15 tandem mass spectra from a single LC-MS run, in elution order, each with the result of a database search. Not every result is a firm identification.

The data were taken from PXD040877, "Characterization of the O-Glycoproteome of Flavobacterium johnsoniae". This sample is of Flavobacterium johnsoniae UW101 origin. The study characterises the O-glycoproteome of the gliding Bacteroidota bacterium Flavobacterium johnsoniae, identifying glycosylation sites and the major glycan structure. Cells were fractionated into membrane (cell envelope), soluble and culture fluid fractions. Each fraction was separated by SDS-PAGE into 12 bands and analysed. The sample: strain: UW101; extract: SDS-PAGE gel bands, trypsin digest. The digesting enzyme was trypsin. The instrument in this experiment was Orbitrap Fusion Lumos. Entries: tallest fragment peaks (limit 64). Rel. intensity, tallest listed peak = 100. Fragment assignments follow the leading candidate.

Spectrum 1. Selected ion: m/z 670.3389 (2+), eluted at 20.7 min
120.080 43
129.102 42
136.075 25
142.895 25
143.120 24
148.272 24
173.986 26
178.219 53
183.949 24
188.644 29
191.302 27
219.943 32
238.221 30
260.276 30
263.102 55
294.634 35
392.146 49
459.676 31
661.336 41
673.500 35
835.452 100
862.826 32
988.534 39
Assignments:
835.452	y7
263.102	b2
392.146	b3
129.102	y1-18
661.336	precursor-18^2
120.080	imm(F)
Best hit: FDELSEDKKTK
Confidence in the match: 0.80

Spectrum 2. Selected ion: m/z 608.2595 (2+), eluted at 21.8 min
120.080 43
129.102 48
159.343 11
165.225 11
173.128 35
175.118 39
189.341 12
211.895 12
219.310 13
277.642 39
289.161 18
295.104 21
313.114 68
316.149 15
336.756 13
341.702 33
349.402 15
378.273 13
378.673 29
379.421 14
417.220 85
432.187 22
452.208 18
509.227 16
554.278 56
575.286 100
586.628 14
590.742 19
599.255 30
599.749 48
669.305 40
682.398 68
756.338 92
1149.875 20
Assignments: no assignments
Best hit: unassigned

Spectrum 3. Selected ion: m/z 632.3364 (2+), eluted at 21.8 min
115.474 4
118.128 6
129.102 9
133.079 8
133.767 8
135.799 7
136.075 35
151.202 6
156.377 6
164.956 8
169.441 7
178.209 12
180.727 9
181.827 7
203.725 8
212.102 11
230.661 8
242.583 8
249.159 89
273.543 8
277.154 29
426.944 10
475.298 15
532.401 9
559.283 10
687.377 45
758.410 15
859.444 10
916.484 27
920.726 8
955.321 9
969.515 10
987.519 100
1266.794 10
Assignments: no assignments
Best hit: none found

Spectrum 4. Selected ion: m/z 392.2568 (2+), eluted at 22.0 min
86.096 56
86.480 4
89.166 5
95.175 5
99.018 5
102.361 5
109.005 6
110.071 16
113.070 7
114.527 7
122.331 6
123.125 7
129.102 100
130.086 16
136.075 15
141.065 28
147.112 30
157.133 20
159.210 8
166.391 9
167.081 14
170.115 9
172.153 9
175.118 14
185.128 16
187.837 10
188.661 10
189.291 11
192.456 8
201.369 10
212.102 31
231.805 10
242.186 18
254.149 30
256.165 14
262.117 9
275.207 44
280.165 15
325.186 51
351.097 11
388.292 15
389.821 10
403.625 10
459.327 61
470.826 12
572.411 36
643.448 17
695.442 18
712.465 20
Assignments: no assignments
Best hit: none found

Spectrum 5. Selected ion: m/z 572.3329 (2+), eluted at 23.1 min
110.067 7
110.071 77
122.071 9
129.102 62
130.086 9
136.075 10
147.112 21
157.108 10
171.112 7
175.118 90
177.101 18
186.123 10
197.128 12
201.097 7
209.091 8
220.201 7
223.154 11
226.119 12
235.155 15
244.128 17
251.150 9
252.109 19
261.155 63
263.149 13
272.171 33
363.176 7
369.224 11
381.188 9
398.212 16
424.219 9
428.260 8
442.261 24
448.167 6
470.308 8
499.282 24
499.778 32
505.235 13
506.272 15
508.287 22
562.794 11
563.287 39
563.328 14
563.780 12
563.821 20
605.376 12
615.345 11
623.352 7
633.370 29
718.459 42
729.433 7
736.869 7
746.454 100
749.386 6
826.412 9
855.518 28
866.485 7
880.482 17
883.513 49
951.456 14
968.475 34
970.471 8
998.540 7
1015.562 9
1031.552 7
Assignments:
147.112	y1
261.155	y2
398.212	y3
470.308	b4
633.370	b5
746.454	b6
883.513	b7
442.261	b7^2
499.282	b8^2
129.102	y1-18
130.086	y1-17
244.128	y2-17
381.188	y3-17
729.433	b6-17
866.485	b7-17
605.376	a5
718.459	a6
855.518	a7
563.328	precursor-18^2
563.821	precursor-17^2
110.071	imm(H)
136.075	imm(Y)
Best hit: RVTLYLHNK
Confidence in the match: 0.90

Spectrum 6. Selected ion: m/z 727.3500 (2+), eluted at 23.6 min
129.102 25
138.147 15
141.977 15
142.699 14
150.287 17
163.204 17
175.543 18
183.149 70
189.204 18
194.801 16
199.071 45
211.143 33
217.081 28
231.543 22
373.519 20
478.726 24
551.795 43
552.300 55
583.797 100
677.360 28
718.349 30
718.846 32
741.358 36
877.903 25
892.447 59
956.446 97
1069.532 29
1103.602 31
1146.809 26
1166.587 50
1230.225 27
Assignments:
741.358	y6
956.446	y8
478.726	y8^2
1069.532	y9
1166.587	y10
583.797	y10^2
217.081	b2
129.102	y1-18
677.360	y6-64
892.447	y8-64
551.795	y10-64^2
199.071	b2-18
718.349	precursor-18^2
718.846	precursor-17^2
183.149	PI-28 internal
211.143	PI internal
552.300	y10-64^2 iso1
Best hit: ESAPISQGDKM[+15.9949]FK
Confidence in the match: 0.90

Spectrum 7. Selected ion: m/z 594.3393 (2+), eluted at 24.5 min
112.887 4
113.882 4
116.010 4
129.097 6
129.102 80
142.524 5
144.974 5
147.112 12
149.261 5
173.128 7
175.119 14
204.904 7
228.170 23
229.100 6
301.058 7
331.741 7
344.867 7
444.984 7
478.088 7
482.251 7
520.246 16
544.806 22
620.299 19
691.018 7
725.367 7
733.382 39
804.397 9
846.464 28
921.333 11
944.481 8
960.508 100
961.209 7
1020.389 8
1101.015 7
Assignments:
175.119	y1
620.299	y5
733.382	y6
846.464	y7
960.508	y8
544.806	y9^2
228.170	b2
Best hit: VKNLLNTTER
Confidence in the match: 0.99

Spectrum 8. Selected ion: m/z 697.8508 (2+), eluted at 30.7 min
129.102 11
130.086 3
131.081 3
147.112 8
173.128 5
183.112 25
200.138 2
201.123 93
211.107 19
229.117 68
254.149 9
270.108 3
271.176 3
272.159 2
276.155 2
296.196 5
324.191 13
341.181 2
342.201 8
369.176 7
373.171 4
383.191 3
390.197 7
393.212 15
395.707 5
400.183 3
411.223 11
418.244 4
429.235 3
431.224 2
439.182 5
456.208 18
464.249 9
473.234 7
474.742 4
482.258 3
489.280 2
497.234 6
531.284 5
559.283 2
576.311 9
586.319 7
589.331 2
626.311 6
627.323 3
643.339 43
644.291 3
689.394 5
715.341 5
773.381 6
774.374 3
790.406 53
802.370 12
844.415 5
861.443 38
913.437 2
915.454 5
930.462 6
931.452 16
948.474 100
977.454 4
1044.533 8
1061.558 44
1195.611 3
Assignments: no assignments
Best hit: no reliable match

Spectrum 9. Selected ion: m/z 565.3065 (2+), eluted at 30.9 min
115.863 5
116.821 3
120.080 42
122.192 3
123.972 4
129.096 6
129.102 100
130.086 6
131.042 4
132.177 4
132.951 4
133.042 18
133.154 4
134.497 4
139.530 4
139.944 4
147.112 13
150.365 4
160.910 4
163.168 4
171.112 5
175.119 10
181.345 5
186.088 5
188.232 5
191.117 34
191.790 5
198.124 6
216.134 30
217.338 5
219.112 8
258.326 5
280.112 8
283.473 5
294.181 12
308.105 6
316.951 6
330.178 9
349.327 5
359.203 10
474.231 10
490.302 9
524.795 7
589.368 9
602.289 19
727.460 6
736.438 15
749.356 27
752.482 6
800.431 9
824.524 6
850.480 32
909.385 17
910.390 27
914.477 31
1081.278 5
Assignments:
147.112	y1
294.181	y2
800.431	y6
914.477	y7
216.134	b2
330.178	b3
129.102	y1-18
130.086	y1-17
490.302	y4-64
589.368	y5-64
736.438	y6-64
850.480	y7-64
198.124	b2-18
120.080	imm(F)
Best hit: SKNFVM[+15.9949]IFK
Confidence in the match: 0.60
Probable co-eluting peptide: AFC[+57.0215]FQDSPR [z=2] - y1 175.119, b2 219.112, y3 359.203, y4 474.231, y5 602.289, y6 749.356, y7 909.385

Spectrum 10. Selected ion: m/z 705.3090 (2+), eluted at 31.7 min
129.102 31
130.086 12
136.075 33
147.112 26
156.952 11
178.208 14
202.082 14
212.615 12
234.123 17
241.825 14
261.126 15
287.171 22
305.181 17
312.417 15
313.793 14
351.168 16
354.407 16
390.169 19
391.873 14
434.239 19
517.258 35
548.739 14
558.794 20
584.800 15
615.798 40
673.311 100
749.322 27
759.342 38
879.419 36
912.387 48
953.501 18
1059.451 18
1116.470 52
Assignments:
147.112	y1
351.168	y3
749.322	b6
912.387	b7
1059.451	b8
1116.470	b9
129.102	y1-18
130.086	y1-17
287.171	y3-64
434.239	y4-64
673.311	precursor-64^2
136.075	imm(Y)
Best hit: DDRTNFYFGM[+15.9949]K
Confidence in the match: 0.90

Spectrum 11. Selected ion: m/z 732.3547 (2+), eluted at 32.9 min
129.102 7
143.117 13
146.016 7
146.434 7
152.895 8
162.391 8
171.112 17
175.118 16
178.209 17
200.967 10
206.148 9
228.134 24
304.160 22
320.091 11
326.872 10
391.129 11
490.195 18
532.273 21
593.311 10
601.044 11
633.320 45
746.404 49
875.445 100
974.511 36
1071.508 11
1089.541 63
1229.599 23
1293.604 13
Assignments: no assignments
Best hit: not identified

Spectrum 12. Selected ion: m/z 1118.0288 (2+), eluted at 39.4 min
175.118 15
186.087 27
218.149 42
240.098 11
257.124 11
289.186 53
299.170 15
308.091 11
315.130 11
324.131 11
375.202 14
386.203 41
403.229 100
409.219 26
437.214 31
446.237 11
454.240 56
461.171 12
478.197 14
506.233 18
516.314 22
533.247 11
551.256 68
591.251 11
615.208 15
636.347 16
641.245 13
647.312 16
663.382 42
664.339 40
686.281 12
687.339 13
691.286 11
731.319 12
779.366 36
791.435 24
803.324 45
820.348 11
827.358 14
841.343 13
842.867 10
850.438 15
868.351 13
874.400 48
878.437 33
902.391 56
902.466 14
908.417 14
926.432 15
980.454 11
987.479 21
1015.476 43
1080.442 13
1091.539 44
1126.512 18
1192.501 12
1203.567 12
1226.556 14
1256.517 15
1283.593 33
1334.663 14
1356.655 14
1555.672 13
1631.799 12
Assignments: no assignments
Best hit: none found

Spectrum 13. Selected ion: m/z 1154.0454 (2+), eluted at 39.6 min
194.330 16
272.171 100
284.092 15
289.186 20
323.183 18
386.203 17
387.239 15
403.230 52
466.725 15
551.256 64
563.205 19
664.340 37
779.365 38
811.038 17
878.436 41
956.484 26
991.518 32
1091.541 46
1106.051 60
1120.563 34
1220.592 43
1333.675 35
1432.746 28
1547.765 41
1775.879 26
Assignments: no assignments
Best hit: no reliable match

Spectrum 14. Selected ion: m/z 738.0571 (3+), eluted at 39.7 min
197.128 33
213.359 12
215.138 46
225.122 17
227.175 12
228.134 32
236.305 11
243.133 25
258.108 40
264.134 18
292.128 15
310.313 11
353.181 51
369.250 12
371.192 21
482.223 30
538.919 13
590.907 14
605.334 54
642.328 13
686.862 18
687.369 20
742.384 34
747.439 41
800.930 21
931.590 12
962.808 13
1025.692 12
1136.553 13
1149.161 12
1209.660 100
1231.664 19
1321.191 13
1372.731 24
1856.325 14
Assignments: no assignments
Best hit: none found

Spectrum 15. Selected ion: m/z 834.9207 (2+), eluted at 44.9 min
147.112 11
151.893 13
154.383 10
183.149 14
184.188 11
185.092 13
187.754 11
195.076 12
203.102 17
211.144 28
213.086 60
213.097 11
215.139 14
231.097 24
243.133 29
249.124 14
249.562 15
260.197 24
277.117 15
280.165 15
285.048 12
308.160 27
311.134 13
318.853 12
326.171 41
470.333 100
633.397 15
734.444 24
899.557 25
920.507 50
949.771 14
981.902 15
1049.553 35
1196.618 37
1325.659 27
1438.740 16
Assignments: no assignments
Best hit: unidentified